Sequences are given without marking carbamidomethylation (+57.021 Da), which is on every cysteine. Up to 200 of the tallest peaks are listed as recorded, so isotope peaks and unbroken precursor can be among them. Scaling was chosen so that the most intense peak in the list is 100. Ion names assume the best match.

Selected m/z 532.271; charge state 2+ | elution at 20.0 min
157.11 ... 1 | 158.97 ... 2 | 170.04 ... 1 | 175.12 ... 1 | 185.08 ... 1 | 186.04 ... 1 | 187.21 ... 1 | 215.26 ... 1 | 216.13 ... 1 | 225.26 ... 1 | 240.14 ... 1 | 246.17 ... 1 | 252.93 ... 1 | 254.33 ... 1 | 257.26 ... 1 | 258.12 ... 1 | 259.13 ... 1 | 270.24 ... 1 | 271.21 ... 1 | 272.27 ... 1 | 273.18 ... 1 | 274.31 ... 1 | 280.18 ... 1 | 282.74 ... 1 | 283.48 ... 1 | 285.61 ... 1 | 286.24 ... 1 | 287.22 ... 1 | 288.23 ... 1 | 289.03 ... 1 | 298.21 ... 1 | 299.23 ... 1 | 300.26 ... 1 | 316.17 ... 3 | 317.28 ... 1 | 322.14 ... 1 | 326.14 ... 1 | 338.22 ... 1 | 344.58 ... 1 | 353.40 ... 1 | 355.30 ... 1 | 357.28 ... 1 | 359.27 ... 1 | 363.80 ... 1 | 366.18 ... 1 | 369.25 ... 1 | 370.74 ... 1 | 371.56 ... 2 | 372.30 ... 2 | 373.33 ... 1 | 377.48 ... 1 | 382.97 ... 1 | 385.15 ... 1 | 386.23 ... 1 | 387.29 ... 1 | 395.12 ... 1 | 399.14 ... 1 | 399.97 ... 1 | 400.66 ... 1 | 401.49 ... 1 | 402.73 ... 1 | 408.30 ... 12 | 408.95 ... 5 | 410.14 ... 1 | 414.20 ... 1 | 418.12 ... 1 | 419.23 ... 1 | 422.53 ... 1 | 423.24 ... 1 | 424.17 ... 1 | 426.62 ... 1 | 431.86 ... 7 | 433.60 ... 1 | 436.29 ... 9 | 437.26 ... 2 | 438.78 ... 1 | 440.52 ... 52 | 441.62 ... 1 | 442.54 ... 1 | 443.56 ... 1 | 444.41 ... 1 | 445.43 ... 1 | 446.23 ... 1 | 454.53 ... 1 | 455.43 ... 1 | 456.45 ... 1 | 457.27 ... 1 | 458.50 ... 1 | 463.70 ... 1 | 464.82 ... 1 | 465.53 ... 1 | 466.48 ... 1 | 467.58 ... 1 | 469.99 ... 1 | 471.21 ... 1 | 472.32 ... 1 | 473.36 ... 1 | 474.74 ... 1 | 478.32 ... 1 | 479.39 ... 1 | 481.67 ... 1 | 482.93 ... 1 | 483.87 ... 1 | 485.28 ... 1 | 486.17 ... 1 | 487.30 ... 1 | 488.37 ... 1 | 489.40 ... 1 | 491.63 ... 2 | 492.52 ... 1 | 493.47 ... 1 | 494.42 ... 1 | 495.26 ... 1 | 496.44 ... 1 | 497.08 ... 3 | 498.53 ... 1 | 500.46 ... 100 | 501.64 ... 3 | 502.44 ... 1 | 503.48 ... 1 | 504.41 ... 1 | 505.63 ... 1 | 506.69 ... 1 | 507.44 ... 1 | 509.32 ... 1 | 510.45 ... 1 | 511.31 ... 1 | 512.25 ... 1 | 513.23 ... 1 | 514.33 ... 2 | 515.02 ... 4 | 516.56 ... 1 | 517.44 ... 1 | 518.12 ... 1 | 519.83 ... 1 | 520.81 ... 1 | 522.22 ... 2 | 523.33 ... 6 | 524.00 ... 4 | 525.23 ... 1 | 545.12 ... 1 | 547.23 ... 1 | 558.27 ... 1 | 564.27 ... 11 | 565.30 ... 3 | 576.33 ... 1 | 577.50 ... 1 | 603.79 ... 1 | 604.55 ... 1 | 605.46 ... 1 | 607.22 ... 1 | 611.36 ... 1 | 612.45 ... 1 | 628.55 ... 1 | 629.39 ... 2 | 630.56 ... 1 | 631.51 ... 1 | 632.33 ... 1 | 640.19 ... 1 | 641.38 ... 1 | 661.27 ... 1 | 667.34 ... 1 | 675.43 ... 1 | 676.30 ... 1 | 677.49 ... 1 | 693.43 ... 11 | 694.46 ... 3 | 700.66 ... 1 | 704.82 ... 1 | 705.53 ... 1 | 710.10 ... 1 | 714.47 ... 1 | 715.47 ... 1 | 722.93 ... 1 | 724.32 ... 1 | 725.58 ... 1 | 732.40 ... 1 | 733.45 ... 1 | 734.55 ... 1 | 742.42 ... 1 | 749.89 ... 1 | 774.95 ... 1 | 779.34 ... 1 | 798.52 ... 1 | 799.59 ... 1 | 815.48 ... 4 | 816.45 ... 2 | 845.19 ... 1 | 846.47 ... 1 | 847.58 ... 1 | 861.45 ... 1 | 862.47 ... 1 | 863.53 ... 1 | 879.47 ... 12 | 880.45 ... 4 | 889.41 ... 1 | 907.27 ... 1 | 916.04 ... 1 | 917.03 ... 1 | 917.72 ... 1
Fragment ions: y3 +NM(ox)R (436.29); y4 +K (564.27); y5 +E (693.43); y6 +W (879.47); y6++ (440.52); y7++ +I (497.08); b4 (500.46); p-H2O++ (523.33); y3 M+1 (437.26); b4 M+1 (501.64); y4 M+1 (565.30); y5 M+1 (694.46); y6 M+1 (880.45)
Candidates, best first:
1. AIWEKNM(ox)R	near certain
Mods: oxidation on M7
Explained intensity: 62%
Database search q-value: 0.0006
Precursor neutral mass: 1062.527 Da
Stretches of unproven order: N6-R8

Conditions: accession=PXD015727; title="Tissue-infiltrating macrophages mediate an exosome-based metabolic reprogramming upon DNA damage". The specimen is from Mus musculus. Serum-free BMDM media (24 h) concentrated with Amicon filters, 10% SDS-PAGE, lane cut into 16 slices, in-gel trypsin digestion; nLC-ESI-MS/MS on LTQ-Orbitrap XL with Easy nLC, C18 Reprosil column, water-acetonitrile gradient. Conditions of this sample: run type: fraction series; material: bone marrow-derived macrophage conditioned medium; medium: serum-free medium; time: 24 hours culture; extract: SDS-PAGE gel slices, in-gel trypsin digest. The proteins underwent trypsin digestion. Expect fragment mass errors of up to 0.5 m/z.